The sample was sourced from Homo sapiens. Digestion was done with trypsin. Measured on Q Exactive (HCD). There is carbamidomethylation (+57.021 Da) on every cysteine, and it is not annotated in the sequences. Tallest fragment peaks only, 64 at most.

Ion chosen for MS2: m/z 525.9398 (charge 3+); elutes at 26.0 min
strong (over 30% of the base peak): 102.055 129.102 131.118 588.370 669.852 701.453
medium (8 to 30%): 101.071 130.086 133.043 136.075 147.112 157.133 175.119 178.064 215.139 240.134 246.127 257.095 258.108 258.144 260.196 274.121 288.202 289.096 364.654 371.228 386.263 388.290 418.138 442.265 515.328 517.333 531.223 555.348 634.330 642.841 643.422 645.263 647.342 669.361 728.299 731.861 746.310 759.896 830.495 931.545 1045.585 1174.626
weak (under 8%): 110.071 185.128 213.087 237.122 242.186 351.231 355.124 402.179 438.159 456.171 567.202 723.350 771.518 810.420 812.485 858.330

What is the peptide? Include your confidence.
LCQENTELAEKLK
Certainty: 0.99

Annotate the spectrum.
147.11 (y_1 +K), 260.20 (y_2 +L), 388.29 (y_3 +K), 517.33 (y_4 +E), 588.37 (y_5 +A), 701.45 (y_6 +L), 351.23 (y_6^2+), 830.50 (y_7 +E), 931.55 (y_8 +T), 1045.59 (y_9 +N), 1174.63 (y_10 +E), 731.86 (y_12^2+ +CQ), 274.12 (b_2 +LC), 402.18 (b_3 +Q), 531.22 (b_4 +E), 645.26 (b_5 +N), 746.31 (b_6 +T), 129.10 (y_1-18), 130.09 (y_1-17), 242.19 (y_2-18), 812.49 (y_7-18), 642.84 (y_11-18^2+), 723.35 (y_12-17^2+), 728.30 (b_6-18), 858.33 (b_7-17), 246.13 (a_2), 157.13 (int. LA-28), 185.13 (int. LA), 240.13 (int. EK-18), 258.11 (int. QE), 258.14 (int. EK), 289.10 (int. CQ), 371.23 (int. EKL), 418.14 (int. CQE), 442.27 (int. LAEK), 101.07 (immonium Q), 102.06 (immonium E), 133.04 (immonium C(cam))

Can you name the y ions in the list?
y1, y2, y3, y4, y5, y6, y7, y8, y9, y10 and y12.